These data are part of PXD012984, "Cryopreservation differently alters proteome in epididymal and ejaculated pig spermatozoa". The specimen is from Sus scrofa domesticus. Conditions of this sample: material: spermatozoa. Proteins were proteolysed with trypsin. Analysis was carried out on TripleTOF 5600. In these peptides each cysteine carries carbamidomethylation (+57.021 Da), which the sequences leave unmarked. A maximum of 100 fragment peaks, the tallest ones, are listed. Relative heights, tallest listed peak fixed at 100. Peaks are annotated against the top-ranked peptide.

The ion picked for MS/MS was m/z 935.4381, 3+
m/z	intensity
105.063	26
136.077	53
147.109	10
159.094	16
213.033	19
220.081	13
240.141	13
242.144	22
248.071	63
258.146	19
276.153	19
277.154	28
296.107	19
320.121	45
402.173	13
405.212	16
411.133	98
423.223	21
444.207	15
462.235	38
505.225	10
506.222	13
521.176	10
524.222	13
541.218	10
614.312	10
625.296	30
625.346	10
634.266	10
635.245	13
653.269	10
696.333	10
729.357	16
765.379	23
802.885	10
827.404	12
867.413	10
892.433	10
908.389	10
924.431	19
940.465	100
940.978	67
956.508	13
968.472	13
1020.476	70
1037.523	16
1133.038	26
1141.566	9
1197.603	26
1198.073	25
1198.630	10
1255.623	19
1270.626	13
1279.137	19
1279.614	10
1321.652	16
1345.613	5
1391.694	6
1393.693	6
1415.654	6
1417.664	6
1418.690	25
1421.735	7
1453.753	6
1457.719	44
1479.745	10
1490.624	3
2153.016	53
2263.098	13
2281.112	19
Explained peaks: 940.47 (y15++); 411.13 (b3); 1020.48 (y16++); 248.07 (b2); 2153.02 (y17); 136.08 (immonium Y); 1457.72 (y11); 462.24 (y3); 625.30 (y4); 277.15 (internal-YL); 1197.60 (y19++); 423.22 (internal-PPLD); 2281.11 (y18); 258.15 (y2-H2O); 276.15 (y2); 1279.14 (y20++); 159.09 (immonium W); 405.21 (internal-YLQ); 729.36 (y11++); 524.22 (b4); 635.25 (b5-NH3); 1270.63 (y20-NH3++); 2263.10 (y18-H2O); 634.27 (b5-H2O); 696.33 (y5); 802.89 (b13++); 867.41 (b14++)
Hits:
#1 SCYLQLCPPLDTREDLFAYWEK | confident, 99%
PTMs: only the fixed ones; Elemental formula: C127H186N30O38S2; Monoisotopic mass: 2803.2986 Da; Error: -2.2 ppm; Matched intensity: 57%; Bonds covered: 13 of 21; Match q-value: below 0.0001; Observed mass: 2803.292 Da